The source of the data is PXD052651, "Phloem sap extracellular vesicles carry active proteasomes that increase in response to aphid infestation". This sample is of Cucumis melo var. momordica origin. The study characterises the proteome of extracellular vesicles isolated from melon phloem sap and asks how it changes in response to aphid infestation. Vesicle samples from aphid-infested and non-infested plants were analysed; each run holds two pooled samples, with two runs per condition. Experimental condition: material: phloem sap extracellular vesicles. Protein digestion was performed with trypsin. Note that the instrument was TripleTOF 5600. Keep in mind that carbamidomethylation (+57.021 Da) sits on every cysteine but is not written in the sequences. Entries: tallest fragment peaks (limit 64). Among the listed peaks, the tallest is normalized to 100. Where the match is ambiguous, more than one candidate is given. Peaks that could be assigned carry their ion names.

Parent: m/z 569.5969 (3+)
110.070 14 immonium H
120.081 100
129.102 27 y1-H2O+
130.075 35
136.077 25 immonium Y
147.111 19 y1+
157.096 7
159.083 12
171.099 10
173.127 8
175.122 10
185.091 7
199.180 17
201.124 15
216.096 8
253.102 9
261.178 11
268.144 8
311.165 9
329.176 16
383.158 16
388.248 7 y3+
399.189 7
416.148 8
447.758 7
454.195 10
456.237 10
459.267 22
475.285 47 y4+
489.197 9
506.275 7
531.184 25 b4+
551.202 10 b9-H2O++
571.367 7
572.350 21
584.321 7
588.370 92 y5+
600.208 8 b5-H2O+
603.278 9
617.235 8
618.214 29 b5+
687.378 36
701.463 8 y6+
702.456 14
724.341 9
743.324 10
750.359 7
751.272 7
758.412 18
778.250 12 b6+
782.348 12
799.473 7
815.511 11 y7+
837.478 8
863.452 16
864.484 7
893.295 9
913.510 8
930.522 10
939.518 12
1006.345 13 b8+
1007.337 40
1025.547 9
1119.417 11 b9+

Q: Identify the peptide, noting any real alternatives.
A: HDYDSCNNLLSQLK
Est. probability: 99%